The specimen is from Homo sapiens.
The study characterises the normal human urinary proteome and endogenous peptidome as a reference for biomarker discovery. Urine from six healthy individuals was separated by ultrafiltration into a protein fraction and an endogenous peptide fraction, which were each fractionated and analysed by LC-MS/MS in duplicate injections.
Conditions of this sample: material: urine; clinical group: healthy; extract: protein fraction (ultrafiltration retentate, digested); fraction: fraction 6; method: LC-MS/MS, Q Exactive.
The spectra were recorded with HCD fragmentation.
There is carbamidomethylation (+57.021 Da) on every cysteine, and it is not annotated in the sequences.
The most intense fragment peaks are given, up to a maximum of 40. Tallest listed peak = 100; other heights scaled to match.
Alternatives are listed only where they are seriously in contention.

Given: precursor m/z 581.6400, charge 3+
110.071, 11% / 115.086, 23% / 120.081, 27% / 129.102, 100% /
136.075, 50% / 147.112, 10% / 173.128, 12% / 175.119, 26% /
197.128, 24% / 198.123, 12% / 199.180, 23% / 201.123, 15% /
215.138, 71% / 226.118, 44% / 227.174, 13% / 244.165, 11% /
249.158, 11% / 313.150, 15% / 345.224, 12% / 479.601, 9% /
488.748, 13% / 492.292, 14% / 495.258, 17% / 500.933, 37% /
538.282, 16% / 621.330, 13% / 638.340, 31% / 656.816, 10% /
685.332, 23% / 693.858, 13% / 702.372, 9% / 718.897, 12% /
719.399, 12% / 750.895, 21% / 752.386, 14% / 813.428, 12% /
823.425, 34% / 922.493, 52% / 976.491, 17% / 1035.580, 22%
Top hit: ELPQSIVYKYM(+15.99)SIR
Confidence in the match: 0.90
Other possibilities: none
Mods: oxidation on M11
Calculated monoisotopic mass: 1741.9073 Da
Explained intensity: 43%
Taxon: Homo sapiens
Precursor neutral mass: 1741.898 Da
Stretches of unproven order: E1-L2, S5-I6, Y10-I13
Ions assigned:
imm. Y 136.075
y1 175.119
a2 215.138
internal PQS 313.150
y7++ 488.748
y12+++ 500.933
y8++ 538.282
y5-CH4SO 621.330
y10++ 638.340
y5 685.332
y11-NH3++ 693.858
y11++ 702.372
y12-CH4SO++ 718.897
y12-CH4SO++ isotope 719.399
y12++ 750.895
y6 813.428
y7 976.491